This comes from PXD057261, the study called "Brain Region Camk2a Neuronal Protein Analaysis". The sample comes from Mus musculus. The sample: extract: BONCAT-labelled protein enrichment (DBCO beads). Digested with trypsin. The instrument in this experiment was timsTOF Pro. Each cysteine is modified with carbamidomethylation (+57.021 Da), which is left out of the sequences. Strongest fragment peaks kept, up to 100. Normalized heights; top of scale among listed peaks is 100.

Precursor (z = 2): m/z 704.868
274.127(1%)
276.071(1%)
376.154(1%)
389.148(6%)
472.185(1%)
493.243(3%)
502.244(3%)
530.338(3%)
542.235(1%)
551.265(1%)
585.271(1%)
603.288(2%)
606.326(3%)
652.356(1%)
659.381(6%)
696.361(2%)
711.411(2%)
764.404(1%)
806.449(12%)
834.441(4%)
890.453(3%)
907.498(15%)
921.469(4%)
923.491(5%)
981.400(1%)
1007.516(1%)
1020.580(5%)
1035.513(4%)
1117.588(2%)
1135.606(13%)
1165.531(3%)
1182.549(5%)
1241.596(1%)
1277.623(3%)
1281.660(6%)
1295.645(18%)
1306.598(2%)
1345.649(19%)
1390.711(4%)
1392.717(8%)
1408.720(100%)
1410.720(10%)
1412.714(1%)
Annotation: 530.338 [y4] | 659.381 [y5 +E] | 806.449 [y6 +F] | 907.498 [y7 +T] | 1020.580 [y8 +L] | 1135.606 [y9 +D] | 1295.645 [y10 +C] | 389.148 [b3 +LCD] | 1117.588 [y9-H2O] | 1277.623 [y10-H2O] | 585.271 [b5-H2O] | 1408.720 [precursor]
Ranking:
1. LCDLTFEQVRK [99%]
Protein match: Glycerophosphodiester phosphodiesterase 1 (Gde1, Q9JL56) | Location: 126-136 | Order not shown by the fragments: Q8-K11